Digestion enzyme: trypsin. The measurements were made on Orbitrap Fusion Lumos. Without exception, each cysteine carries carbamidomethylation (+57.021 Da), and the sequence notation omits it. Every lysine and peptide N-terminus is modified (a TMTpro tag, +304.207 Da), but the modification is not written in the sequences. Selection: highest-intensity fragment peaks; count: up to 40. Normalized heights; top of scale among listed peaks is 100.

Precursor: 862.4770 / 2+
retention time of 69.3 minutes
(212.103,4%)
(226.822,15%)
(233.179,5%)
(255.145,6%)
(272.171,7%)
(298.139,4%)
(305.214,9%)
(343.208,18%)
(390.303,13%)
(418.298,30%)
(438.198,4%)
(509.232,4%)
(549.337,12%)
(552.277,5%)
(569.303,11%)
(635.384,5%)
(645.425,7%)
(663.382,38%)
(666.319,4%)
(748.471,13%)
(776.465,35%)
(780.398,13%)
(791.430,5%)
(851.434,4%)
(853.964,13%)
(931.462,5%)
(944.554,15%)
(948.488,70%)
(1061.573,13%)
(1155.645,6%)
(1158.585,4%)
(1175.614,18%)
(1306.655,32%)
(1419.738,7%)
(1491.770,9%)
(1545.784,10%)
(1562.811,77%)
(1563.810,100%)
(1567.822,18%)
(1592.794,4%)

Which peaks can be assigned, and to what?
272.171 (y2); 343.208 (y3); 569.303 (y5); 780.398 (y7); 851.434 (y8); 948.488 (y9); 1061.573 (y10); 1175.614 (y11); 1306.655 (y12); 418.298 (b1); 549.337 (b2); 663.382 (b3); 776.465 (b4); 944.554 (b6); 1155.645 (b8); 255.145 (y2-NH3); 552.277 (y5-NH3); 666.319 (y6-NH3); 931.462 (y9-NH3); 1158.585 (y11-NH3); 390.303 (a1); 635.384 (a3); 748.471 (a4); 853.964 (p-NH3²⁺); 212.103 (int. PN); 298.139 (int. PEA); 438.198 (int. PNPE); 509.232 (int. PNPEA); 305.214 (tag ion)

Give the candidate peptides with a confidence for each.
#1 LMNLPAPNPEAPR (prob. 99%)

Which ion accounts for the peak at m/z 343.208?
m/z 343.208, ion y3, the last 3 residues (APR), charge 1+.

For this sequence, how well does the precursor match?
The theoretical value, m/z 862.4779, yields a relative error of -1.0 ppm.

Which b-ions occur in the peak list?
b1, b2, b3, b4, b6 and b8.

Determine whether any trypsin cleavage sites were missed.
No missed sites.